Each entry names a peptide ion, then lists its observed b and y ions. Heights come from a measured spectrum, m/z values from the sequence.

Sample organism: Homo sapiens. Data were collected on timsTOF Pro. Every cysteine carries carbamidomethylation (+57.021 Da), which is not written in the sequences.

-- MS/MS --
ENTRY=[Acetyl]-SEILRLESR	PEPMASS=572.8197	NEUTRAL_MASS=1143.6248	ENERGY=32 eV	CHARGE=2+
#Ion m/z	Intensity	Ion
660.379	999	y5
372.177	632	b3
773.463	596	y6
259.092	564	b2
485.261	363	b4
886.547	331	y7

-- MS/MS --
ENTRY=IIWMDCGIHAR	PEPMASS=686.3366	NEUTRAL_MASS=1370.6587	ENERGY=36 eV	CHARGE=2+
#Ion m/z	Intensity	Ion
828.378	999	y7
553.320	773	y5
1145.498	663	y9
496.299	620	y4
713.351	620	y6
1258.582	561	y10
959.419	547	y8
413.255	539	b3
383.215	532	y3
227.175	510	b2
659.322	496	b5

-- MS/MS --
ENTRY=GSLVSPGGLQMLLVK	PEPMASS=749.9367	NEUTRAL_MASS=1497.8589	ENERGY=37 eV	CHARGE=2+
#Ion m/z	Intensity	Ion
1055.628	999	y10
444.245	968	b5
901.554	756	y8
768.425	705	b9
472.349	631	y4
1142.660	575	y11
598.320	543	b7
357.213	524	b4
258.145	518	b3
844.532	481	y7
1241.729	393	y12
958.575	387	y9
1140.608	293	b12
603.390	287	y5
655.341	269	b8
731.448	250	y6

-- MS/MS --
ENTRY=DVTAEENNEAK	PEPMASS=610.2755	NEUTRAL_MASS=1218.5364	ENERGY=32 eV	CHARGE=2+
#Ion m/z	Intensity	Ion
575.278	999	y5
461.235	812	y4
704.321	775	y6
904.401	700	y8
833.364	570	y7
1005.448	495	y9
316.150	112	b3

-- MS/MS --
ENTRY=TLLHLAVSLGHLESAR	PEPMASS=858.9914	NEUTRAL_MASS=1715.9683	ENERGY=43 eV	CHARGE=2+
#Ion m/z	Intensity	Ion
969.511	999	y9
462.231	774	y4
578.366	626	b5
575.315	443	y5
712.374	359	y6
649.403	338	b6
1068.580	324	y10
882.479	239	y8
1139.617	148	y11
1252.701	77	y12
465.282	63	b4
769.395	63	y7

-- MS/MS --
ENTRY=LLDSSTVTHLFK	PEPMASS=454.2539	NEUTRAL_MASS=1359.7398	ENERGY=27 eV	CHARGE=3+
#Ion m/z	Intensity	Ion
645.372	999	y5
845.488	577	y7
544.324	493	y4
294.181	368	y2
744.440	346	y6
510.280	330	y9++
624.335	285	y11++
466.764	279	y8++
534.290	267	b10++
429.234	239	b4
407.265	208	y3
1019.552	206	y9
567.793	174	y10++
617.314	154	b6
272.666	135	y4++
932.520	117	y8
1134.579	117	y10
954.489	115	b9

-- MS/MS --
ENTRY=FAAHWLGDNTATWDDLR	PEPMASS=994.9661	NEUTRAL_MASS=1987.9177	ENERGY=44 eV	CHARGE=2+
#Ion m/z	Intensity	Ion
613.288	999	b5
898.421	608	b8
1091.512	564	y9
726.372	497	b6
288.203	491	y2
427.209	447	b4
783.394	435	b7
403.230	424	y3
805.384	357	y6
704.336	229	y5
1376.644	179	y12
977.469	73	y8
1263.560	67	y11
876.421	61	y7

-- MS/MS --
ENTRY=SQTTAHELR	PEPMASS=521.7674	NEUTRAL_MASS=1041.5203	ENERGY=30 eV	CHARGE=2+
#Ion m/z	Intensity	Ion
626.289	999	b6
726.389	927	y6
317.146	651	b3
554.305	545	y4
755.332	545	b7
625.342	513	y5
827.437	355	y7

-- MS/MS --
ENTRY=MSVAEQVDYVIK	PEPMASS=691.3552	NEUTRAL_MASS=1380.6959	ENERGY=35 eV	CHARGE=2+
#Ion m/z	Intensity	Ion
518.228	999	b5
522.329	751	y4
359.265	694	y3
318.148	581	b3
736.424	574	y6
637.356	553	y5
1163.631	524	y10
1250.663	482	y11
1064.562	411	y9
993.525	390	y8
864.483	170	y7

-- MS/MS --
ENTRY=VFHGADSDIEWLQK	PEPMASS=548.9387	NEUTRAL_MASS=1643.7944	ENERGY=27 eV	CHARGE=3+
#Ion m/z	Intensity	Ion
829.348	999	b8
714.321	948	b7
703.377	933	y5
627.289	889	b6
415.177	816	b8++
685.822	793	b12++
816.461	735	y6
942.432	624	b9
388.255	566	y3
574.335	558	y4
699.836	551	y12++
512.262	470	b5
384.203	463	b3
1257.553	441	b11
1071.474	257	b10

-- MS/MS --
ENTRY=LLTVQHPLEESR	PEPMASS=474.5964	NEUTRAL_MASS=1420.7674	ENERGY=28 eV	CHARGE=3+
#Ion m/z	Intensity	Ion
730.373	999	y6
434.220	570	y7++
995.490	514	y8
633.320	401	y5
262.151	385	y2
391.194	369	y3
654.849	317	y11++
598.307	305	y10++
867.432	297	y7
1094.559	293	y9
520.236	261	y4
498.249	180	y8++